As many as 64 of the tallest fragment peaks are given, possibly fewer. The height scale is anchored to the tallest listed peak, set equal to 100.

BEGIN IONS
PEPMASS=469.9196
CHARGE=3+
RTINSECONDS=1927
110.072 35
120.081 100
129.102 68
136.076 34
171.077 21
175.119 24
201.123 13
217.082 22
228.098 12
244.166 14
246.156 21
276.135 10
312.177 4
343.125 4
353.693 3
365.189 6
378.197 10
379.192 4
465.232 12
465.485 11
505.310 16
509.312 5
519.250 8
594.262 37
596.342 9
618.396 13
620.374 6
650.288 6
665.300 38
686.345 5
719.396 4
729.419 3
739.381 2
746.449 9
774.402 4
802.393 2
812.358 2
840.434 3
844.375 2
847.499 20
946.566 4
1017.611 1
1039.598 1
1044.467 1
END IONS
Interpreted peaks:
505.31	y4
618.40	y5
746.45	y6
847.50	y7
946.57	y8
1017.61	y9
509.31	y9²⁺
596.34	y11²⁺
217.08	b2
129.10	y1-H2O
729.42	y6-NH3
Candidate peptides:
1) TDSSAVTQLTTRK - 0.99
Matched intensity: 27%; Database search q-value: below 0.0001; Protein match: Dual specificity protein kinase TTK (Ttk, Q6PD96); Organism: Mus musculus; Observed mass: 1406.737 Da; Order not shown by the fragments: T1-D2, T10-K13

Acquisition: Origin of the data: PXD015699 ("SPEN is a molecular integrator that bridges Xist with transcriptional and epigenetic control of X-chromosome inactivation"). Organism of origin: Mus musculus. The sample: material: nuclear extract; extract: GFP-trap immunoprecipitate. Digestion was done with trypsin. The peptide ions were fragmented by HCD; the mass spectrometer was Q Exactive HF-X.